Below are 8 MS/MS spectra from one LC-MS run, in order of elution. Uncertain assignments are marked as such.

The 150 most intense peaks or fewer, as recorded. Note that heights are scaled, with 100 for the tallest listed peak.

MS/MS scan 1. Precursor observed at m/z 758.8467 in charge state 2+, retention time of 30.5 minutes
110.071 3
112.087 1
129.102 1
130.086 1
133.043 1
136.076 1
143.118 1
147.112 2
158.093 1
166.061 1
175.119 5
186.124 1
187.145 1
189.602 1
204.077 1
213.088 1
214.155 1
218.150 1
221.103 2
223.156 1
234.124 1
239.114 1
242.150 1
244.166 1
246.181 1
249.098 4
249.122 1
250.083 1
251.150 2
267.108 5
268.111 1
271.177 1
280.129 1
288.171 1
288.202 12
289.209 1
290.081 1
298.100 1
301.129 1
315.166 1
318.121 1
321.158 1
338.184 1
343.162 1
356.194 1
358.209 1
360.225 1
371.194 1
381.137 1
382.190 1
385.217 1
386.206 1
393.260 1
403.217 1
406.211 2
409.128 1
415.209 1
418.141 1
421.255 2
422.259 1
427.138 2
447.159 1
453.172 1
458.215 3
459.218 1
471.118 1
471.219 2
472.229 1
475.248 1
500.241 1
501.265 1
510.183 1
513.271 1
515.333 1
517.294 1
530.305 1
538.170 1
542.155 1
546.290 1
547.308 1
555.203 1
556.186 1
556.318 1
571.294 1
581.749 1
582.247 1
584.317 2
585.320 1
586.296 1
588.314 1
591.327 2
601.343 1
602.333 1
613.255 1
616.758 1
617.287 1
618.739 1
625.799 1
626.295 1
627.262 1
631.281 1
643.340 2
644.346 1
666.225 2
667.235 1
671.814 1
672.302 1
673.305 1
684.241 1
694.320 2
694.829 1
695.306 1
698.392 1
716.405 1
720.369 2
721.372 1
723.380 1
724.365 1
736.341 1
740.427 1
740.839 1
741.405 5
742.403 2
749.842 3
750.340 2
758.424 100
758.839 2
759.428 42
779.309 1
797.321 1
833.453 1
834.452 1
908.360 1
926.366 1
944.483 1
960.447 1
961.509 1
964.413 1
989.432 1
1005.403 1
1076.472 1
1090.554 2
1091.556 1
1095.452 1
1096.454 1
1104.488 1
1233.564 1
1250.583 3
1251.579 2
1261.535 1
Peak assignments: y1 +K at 147.112, y2 +V at 246.181, y3 +C[+57.0215] at 406.211, y4 +K[+57.0215] at 591.327, y5 +E at 720.369, y6 +L at 833.453, y7 +Q at 961.509, y8 +E at 1090.554, y9 +C[+57.0215] at 1250.583, y9^2 at 625.799, y10^2 +H at 694.320, b2 +EH at 267.108, b3 +C[+57.0215] at 427.138, b4 +E at 556.186, b5 +Q at 684.241, b6 +L at 797.321, b7 +E at 926.366, y1-H2O at 129.102, y1-NH3 at 130.086, y7-NH3 at 944.483, y9-NH3 at 1233.564, y9-NH3^2 at 617.287, b2-H2O at 249.098, b3-H2O at 409.128, b4-H2O at 538.170, b5-H2O at 666.225, b6-H2O at 779.309, b7-H2O at 908.360, a2 at 239.114, precursor-H2O^2 at 749.842, int. EQL at 371.194, int. C[+57.0215]EQ at 418.141, H immonium at 110.071, C(cam) immonium at 133.043, b2 isotope at 268.111, y9^2 isotope at 626.295, y5 isotope at 721.372, precursor-H2O^2 isotope at 750.340, y6 isotope at 834.452, y8 isotope at 1091.556, y9 isotope at 1251.579
Possible peptides:
#1 EHC[+57.0215]EQLEK[+57.0215]C[+57.0215]VK - probable
PTMs: carbamidomethylation on C3, carbamidomethylation on K8 and carbamidomethylation on C9
Calculated monoisotopic mass: 1515.6810 Da
Share of listed intensity explained: 18%
Protein: Cytochrome b-c1 complex subunit 6, mitochondrial (Uqcrh, P99028)
Location: 33-43
Protein's organism: Mus musculus
Order not shown by the fragments: none

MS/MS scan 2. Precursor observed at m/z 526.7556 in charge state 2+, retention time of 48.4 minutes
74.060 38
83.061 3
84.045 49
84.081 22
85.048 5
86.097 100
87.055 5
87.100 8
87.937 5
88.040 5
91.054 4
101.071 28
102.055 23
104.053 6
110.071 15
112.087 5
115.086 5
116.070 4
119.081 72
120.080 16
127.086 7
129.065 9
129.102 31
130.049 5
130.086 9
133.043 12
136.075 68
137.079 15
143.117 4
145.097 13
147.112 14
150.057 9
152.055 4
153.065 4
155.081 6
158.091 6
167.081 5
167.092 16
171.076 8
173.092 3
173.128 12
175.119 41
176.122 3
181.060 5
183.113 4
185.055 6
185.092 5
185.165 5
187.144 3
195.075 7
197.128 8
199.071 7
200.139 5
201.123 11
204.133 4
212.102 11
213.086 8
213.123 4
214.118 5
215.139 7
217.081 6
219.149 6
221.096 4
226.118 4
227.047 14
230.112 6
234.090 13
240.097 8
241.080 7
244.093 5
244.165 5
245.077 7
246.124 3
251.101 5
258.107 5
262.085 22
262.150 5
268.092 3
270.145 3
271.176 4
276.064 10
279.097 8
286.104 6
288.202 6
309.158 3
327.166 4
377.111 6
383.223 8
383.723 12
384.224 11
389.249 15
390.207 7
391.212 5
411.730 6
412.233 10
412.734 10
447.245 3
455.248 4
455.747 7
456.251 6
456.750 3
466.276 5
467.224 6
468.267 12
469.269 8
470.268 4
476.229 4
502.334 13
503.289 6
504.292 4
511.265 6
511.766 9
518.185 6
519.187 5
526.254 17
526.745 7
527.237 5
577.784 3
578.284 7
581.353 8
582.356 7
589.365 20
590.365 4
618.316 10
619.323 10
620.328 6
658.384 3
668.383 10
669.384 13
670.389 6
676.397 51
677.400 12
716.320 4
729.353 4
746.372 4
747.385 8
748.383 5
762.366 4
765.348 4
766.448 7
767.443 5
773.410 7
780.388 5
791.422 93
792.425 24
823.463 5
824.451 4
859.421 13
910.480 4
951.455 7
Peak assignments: y1 +R at 175.119, y2 +L at 288.202, y3 +T at 389.249, y4 +L at 502.334, y5 +S at 589.365, y6 +S at 676.397, y7 +N[+0.9840] at 791.422, y8 +C[+57.0215] at 951.455, y8^2 at 476.229, b2 +TC[+57.0215] at 262.085, b3 +N[+0.9840] at 377.111, y1-NH3 at 158.091, y2-NH3 at 271.176, y6-H2O at 658.384, y7-H2O at 773.410, y8-H2O^2 at 467.224, a1 at 74.060, a2 at 234.090, L/I immonium at 86.097, R-NH3 immonium at 112.087, C(cam) immonium at 133.043, L/I immonium isotope at 87.100, y1 isotope at 176.122, y5 isotope at 590.365, y6 isotope at 677.400, y7 isotope at 792.425
Possible peptides:
#1 TC[+57.0215]N[+0.9840]SSLTLR - confident
PTMs: carbamidomethylation on C2 and deamidation on N3
Calculated monoisotopic mass: 1051.4968 Da
Share of listed intensity explained: 33%
Protein: Metabotropic glutamate receptor 5 (Grm5, Q3UVX5)
Location: 379-387
Protein's organism: Mus musculus
Order not shown by the fragments: none

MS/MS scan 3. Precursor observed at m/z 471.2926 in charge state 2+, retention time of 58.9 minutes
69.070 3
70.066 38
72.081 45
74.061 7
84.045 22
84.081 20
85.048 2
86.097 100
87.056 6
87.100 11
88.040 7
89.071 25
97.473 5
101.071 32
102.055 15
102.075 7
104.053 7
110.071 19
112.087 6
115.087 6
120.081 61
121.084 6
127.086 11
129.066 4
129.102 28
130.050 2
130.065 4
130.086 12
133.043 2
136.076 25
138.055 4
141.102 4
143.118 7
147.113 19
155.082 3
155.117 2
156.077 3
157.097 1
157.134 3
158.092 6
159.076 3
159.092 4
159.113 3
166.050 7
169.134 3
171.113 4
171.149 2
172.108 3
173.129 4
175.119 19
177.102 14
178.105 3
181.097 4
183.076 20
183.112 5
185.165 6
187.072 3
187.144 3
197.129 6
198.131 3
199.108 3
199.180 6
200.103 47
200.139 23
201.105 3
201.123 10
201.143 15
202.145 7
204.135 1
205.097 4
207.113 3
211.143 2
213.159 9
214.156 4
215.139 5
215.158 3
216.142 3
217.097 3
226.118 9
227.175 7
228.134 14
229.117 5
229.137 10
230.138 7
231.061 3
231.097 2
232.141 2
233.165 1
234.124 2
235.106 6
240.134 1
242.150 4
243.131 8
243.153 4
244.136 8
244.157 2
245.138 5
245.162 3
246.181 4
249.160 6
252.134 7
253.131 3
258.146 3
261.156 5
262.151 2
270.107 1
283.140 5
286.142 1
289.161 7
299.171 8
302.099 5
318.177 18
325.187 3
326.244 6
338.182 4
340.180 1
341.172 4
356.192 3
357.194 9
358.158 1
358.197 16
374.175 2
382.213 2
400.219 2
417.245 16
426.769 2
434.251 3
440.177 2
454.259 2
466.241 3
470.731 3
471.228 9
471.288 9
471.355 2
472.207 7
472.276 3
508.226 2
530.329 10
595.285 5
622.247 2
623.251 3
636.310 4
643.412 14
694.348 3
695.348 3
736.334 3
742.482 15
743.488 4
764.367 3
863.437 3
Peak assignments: y1 +K at 147.113, y2 +N at 261.156, y3 +G at 318.177, y4 +V at 417.245, y5 +L at 530.329, y6 +I at 643.412, y7 +V at 742.482, b2 +AQ at 200.103, b3 +V at 299.171, y1-H2O at 129.102, y1-NH3 at 130.086, y4-NH3 at 400.219, b2-NH3 at 183.076, a2 at 172.108, precursor^2 at 471.288, int. VIL at 326.244, V immonium at 72.081, Q-NH3 immonium at 84.045, K-NH3 immonium at 84.081, L/I immonium at 86.097, N immonium at 87.056, Q immonium at 101.071, Q-NH3 immonium isotope at 85.048, L/I immonium isotope at 87.100, Q immonium isotope at 102.075, b2 isotope at 201.105, y7 isotope at 743.488
Possible peptides:
#1 AQVILVGNK - possible
#2 AQVLLVGNK - possible
These differ only by I and L, which have the same mass.

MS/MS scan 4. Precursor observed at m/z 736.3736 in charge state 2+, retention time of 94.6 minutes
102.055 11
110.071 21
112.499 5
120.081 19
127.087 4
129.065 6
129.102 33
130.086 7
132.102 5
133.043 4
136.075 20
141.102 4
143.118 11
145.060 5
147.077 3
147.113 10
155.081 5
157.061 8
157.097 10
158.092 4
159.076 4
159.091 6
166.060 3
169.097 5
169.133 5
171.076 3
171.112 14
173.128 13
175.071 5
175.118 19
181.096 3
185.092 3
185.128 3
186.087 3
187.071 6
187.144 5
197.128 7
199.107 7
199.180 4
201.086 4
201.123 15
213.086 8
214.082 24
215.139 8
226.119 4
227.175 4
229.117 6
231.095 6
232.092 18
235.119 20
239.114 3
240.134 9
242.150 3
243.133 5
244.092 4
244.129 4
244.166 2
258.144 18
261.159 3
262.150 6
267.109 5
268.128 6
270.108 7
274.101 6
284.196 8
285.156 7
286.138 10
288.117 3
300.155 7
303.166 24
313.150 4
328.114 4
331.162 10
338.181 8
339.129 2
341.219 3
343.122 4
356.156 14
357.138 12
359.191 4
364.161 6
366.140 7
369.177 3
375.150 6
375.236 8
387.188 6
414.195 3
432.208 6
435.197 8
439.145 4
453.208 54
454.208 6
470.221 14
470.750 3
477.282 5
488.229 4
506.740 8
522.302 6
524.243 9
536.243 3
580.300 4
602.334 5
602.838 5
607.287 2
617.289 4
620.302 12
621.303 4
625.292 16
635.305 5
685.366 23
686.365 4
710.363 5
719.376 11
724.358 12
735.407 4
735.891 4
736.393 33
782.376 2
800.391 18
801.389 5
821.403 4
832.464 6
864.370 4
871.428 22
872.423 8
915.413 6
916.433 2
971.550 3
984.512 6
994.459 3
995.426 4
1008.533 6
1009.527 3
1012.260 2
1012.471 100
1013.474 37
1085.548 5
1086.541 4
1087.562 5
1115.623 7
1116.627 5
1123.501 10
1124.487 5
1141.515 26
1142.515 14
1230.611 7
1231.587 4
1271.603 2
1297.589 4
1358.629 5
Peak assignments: y3 +HEA at 356.156, y4 +P at 453.208, y5 +A at 524.243, y6 +T at 625.292, y7 +V at 724.358, y8 +F at 871.428, y9 +I at 984.512, b2 +IS at 201.123, b3 +G at 258.144, b4 +E at 387.188, b5 +T at 488.229, y2-H2O at 201.086, y4-H2O at 435.197, y6-H2O at 607.287, b3-H2O at 240.134, b4-H2O at 369.177, b5-H2O at 470.221, a2 at 173.128, a4 at 359.191, int. GET-H2O at 270.108, int. SGE at 274.101, int. GET at 288.117, int. PHE at 364.161, int. SGET at 375.150, E immonium at 102.055, H immonium at 110.071, F immonium at 120.081, y4 isotope at 454.208
Possible peptides:
#1 ISGETIFVTAPHEA - confident
PTMs: none
Calculated monoisotopic mass: 1470.7355 Da
Share of listed intensity explained: 24%
Order not shown by the fragments: I1-S2, H12-A14

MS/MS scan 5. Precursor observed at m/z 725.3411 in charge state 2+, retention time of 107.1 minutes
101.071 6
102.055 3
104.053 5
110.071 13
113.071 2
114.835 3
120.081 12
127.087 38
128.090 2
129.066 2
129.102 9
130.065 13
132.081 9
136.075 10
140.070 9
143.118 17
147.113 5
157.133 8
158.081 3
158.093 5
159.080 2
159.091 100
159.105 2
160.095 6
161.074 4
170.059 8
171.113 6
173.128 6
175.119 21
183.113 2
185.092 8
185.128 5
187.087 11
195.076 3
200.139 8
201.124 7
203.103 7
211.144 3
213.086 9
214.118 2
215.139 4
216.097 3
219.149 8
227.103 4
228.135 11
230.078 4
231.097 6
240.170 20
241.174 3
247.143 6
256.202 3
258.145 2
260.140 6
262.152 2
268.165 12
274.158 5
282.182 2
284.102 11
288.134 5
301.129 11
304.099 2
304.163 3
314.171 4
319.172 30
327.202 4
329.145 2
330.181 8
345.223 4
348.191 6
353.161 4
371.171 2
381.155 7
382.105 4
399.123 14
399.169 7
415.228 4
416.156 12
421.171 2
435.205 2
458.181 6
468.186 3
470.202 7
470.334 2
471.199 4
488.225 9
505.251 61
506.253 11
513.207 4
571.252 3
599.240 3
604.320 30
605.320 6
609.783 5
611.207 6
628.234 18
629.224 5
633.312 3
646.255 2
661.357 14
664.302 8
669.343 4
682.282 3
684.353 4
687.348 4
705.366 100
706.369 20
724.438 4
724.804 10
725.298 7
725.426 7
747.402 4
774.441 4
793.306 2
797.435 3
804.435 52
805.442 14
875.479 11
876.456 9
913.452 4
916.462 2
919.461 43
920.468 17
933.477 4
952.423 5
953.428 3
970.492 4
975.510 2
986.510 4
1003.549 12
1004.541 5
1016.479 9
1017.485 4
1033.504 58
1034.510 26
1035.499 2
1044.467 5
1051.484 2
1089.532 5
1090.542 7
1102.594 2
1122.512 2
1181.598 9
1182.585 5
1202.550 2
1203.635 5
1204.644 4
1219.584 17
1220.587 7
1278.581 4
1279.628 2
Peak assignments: y1 +R at 175.119, y2 +S at 262.152, y3 +G at 319.172, y4 +W at 505.251, y5 +V at 604.320, y6 +T at 705.366, y7 +V at 804.435, y8 +N[+0.9840] at 919.461, y9 +N at 1033.504, y10 +W at 1219.584, b2 +ET at 231.097, y1-NH3 at 158.093, y4-NH3 at 488.225, y9-NH3 at 1016.479, y10-NH3 at 1202.550, b2-H2O at 213.086, b3-H2O at 399.169, b4-H2O at 513.207, b5-H2O at 628.234, b5-NH3 at 629.224, a1 at 102.055, a2 at 203.103, int. VT-CO at 173.128, int. VT-H2O at 183.113, int. VT at 201.124, int. NN[+0.9840] at 230.078, int. TW-CO at 260.140, int. TW at 288.134, int. WN at 301.129, int. NN[+0.9840]V at 329.145, int. WNN[+0.9840] at 416.156, W immonium at 159.091, W immonium isotope at 160.095, y4 isotope at 506.253, y5 isotope at 605.320, y6 isotope at 706.369, y7 isotope at 805.442, y8 isotope at 920.468, y9-NH3 isotope at 1017.485, y9 isotope at 1034.510, y10 isotope at 1220.587
Possible peptides:
#1 ETWNN[+0.9840]VTVWGSR - confident
PTMs: deamidation on N5
Calculated monoisotopic mass: 1448.6684 Da
Share of listed intensity explained: 55%
Protein: Neurofascin (Nfasc, Q810U3)
Location: 774-785
Protein's organism: Mus musculus
Order not shown by the fragments: E1-T2

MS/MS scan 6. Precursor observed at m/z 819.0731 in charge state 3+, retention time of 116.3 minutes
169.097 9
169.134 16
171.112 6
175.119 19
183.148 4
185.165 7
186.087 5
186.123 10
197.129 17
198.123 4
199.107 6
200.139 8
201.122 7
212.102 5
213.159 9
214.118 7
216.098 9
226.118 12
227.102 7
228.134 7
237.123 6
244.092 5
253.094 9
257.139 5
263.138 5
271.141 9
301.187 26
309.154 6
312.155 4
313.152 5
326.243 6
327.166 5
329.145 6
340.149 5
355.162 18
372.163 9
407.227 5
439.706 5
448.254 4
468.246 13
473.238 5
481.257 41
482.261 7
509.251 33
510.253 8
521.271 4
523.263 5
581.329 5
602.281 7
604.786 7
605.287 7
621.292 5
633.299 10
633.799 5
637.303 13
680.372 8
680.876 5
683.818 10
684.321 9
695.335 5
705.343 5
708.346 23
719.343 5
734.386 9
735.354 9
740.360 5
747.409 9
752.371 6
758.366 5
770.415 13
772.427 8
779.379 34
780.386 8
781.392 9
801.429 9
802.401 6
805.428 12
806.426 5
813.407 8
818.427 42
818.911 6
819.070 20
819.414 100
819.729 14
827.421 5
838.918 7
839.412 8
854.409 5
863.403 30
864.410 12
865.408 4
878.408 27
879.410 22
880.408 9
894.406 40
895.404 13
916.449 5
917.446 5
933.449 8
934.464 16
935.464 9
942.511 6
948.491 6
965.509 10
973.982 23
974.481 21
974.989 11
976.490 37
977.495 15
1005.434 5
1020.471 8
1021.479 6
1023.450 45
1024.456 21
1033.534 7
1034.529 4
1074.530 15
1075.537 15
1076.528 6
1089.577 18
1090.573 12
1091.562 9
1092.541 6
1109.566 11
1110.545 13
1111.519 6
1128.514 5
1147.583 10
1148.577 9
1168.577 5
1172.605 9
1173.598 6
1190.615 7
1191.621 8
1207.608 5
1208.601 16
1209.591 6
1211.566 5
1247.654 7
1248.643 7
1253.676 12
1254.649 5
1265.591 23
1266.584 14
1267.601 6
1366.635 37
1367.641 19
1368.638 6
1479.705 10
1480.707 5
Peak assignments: y6 at 734.386, y7 +A at 805.428, y8 +E at 934.464, y9 +V at 1033.534, y10 +N at 1147.583, y11 +T at 1248.643, y14^2 +PN[+0.9840]P at 779.379, b2 +AK at 200.139, b7 at 801.429, b10 +PPN[+0.9840] at 1110.545, b11 +P at 1207.608, y8-H2O at 916.449, y8-NH3 at 917.446, b10-H2O at 1092.541, b14-H2O^2 at 752.371, precursor-NH3^3 at 813.407, y7 isotope at 806.426, y8 isotope at 935.464, y9 isotope at 1034.529, y10 isotope at 1148.577
Possible peptides:
#1 AKPVFEEPPN[+0.9840]PTNVEASLQQMK - possible

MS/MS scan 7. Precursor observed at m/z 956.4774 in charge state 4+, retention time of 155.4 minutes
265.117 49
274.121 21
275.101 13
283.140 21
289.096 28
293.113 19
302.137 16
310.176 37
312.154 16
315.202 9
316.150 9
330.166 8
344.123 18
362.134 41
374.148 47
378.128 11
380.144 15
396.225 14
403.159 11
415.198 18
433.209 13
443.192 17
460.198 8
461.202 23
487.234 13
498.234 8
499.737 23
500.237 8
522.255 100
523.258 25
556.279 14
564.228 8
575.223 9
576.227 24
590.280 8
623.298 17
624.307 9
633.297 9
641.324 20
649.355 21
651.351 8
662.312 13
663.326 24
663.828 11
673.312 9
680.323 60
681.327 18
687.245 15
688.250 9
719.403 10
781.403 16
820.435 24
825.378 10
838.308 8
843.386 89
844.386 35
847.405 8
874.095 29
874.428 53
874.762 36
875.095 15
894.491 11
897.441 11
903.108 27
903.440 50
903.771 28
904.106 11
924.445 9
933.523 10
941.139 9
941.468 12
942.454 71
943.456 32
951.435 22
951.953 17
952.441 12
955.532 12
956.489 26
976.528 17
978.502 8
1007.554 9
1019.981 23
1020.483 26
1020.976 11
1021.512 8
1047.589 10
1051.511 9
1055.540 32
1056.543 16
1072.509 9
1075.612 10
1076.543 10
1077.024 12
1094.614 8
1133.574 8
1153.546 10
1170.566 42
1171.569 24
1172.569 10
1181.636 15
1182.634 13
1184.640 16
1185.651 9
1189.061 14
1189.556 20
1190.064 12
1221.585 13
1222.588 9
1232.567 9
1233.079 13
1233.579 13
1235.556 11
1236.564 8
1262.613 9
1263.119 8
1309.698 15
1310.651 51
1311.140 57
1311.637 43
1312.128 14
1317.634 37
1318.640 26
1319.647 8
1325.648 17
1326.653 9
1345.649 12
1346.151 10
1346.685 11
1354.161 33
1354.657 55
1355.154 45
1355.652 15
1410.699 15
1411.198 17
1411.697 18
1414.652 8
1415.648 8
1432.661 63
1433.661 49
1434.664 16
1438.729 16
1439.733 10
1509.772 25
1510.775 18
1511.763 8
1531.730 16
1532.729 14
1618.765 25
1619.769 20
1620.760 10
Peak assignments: y3 +APK at 315.202, y6 +LQY at 719.403, y10 at 1047.589, y11 +H at 1184.640, y17^2 at 951.435, y18^2 +H at 1019.981, y18^3 at 680.323, y19^2 +I at 1076.543, y24^2 at 1310.651, y24^3 at 874.095, y25^2 +S at 1354.161, y25^3 at 903.108, y26^2 +I at 1410.699, y27^3 +L at 978.502, b3 +NVC[+57.0215] at 374.148, b4 +L at 487.234, b5 +W at 673.312, y12-H2O^2 at 641.324, y17-H2O^2 at 942.454, y25-NH3^2 at 1345.649, precursor-NH3^4 at 951.953, int. DTL-H2O at 312.154, int. DTL at 330.166, int. WDT at 403.159, int. LWD at 415.198, int. C[+57.0215]LW at 460.198, y24^3 isotope at 874.428, y24^3 2nd isotope at 874.762, y24^3 3rd isotope at 875.095, y25^3 isotope at 903.440, y25^3 2nd isotope at 903.771, y25^3 3rd isotope at 904.106, y18^2 isotope at 1020.483, y18^2 2nd isotope at 1020.976, y11 isotope at 1185.651, y25-NH3^2 isotope at 1346.151, y25^2 isotope at 1354.657, y25^2 2nd isotope at 1355.154, y25^2 3rd isotope at 1355.652, y26^2 isotope at 1411.198, y26^2 2nd isotope at 1411.697
Possible peptides:
#1 NVC[+57.0215]LWDTLISPGNSLIHGFTC[+57.0215]HDHGATVLQYAPK as its M+1 isotope - probable
PTMs: carbamidomethylation on C3 and carbamidomethylation on C21
Calculated monoisotopic mass: 3820.8454 Da
Share of listed intensity explained: 32%
Protein: DmX-like protein 2 (Dmxl2, Q8BPN8)
Location: 2874-2907
Protein's organism: Mus musculus
Order not shown by the fragments: N1-C3, D6-T7, P11-L15, G18-D23, G25-V28, L29-Y31, A32-K34

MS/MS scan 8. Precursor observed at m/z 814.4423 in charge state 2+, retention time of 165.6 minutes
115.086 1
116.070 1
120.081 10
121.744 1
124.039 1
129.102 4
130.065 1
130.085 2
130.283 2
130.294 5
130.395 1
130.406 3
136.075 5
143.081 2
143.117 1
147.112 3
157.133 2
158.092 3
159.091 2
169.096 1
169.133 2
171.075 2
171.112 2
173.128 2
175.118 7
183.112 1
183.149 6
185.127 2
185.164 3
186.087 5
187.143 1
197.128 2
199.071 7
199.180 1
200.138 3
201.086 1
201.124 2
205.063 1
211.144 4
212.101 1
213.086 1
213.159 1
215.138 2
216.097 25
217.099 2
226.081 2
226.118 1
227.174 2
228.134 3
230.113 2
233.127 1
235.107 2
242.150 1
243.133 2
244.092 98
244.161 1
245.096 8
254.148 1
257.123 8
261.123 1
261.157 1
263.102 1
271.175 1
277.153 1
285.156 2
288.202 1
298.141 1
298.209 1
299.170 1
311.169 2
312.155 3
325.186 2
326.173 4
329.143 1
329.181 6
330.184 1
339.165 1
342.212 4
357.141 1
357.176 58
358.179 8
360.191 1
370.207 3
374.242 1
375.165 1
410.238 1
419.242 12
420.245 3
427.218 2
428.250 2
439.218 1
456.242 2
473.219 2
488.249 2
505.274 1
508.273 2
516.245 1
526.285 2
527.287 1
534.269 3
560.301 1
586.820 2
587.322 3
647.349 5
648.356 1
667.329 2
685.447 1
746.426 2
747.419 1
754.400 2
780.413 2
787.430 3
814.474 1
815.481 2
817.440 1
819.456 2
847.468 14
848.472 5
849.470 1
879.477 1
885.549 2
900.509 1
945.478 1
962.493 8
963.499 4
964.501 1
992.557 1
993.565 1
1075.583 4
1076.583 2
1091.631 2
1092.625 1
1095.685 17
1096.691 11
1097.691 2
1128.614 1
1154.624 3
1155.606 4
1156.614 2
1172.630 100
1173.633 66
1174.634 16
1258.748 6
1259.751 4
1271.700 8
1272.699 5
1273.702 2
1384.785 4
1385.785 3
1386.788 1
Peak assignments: y1 +R at 175.118, y2 +L at 288.202, y3 +M at 419.242, y4 +D at 534.269, y5 +L at 647.349, y6 +V at 746.426, y7 +T at 847.468, y8 +D at 962.493, y9 +L at 1075.583, y10 +P at 1172.630, y10^2 at 586.820, y11 +V at 1271.700, y12 +L at 1384.785, b2 +[+57.0215]-GE at 244.092, b3 +L at 357.176, b4 +V at 456.242, y1-NH3 at 158.092, y2-NH3 at 271.175, y10-H2O at 1154.624, y10-NH3 at 1155.606, b2-H2O at 226.081, b3-H2O at 339.165, a2 at 216.097, a3 at 329.181, a4 at 428.250, int. VP-CO at 169.133, int. TV-CO at 173.128, int. TV-H2O at 183.112, int. PL-CO at 183.149, int. LV-CO at 185.164, int. VP at 197.128, int. TV at 201.124, int. PL at 211.144, int. LV at 213.159, int. EL-CO at 215.138, int. EL at 243.133, int. PLD at 326.173, int. PLDT at 427.218, int. PLDTV at 526.285, a2 isotope at 217.099, b2 isotope at 245.096, a3 isotope at 330.184, b3 isotope at 358.179, y3 isotope at 420.245, int. PLDTV isotope at 527.287, y10^2 isotope at 587.322, y5 isotope at 648.356, y7 isotope at 848.472, y7 2nd isotope at 849.470, y8 isotope at 963.499, y8 2nd isotope at 964.501, y9 isotope at 1076.583, y10-NH3 isotope at 1156.614, y10 isotope at 1173.633, y10 2nd isotope at 1174.634, y11 isotope at 1272.699, y11 2nd isotope at 1273.702, y12 isotope at 1385.785, y12 2nd isotope at 1386.788
Possible peptides:
#1 [+57.0215]-GELVPLDTVLDMLR - likely

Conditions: Biological source: Mus musculus. Sample details: genotype: wild type. The peptides come from proteins digested with trypsin. Mass spectrometer: Q Exactive Plus. Fragmentation method: HCD.